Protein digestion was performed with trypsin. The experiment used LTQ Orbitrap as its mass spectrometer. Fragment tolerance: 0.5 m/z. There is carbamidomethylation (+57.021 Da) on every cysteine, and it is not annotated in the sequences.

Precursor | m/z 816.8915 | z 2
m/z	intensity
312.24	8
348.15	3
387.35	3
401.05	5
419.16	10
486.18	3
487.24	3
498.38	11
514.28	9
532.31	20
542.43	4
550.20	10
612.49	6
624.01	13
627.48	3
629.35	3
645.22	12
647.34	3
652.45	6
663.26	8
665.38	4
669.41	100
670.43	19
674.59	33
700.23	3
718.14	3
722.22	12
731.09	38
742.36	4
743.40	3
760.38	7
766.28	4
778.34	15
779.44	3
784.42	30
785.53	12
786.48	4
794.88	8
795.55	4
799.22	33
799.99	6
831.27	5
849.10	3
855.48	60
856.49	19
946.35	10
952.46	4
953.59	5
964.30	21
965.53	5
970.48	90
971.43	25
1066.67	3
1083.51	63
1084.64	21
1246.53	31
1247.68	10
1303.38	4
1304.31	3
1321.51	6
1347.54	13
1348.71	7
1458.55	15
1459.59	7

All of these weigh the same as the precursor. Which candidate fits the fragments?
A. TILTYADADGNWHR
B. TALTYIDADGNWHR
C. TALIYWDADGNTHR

The peptide is TALTYIDADGNWHR (B).

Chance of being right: 0.99
Fragment assignments: y2 (312.24); y3 (498.38); y4 (612.49); y5 (669.41); y6 (784.42); y7 (855.48); y8 (970.48); y9 (1083.51); y9 2+ (542.43); y10 (1246.53); y10 2+ (624.01); y11 (1347.54); y11 2+ (674.59); y12 2+ (731.09); b4 (387.35); b5 (550.20); b6 (663.26); b7 (778.34); b9 (964.30); b12 (1321.51); b13 (1458.55); y5-NH3 (652.45); y7-H2O 2+ (419.16); y8-H2O (952.46); b5-H2O (532.31); b6-H2O (645.22); b7-H2O (760.38); b9-H2O (946.35); y5 M+1 (670.43); b7 M+1 (779.44); y6 M+1 (785.53); y7 M+1 (856.49); y8 M+1 (971.43); y9 M+1 (1084.64); y10 M+1 (1247.68); y11 M+1 (1348.71); b13 M+1 (1459.59)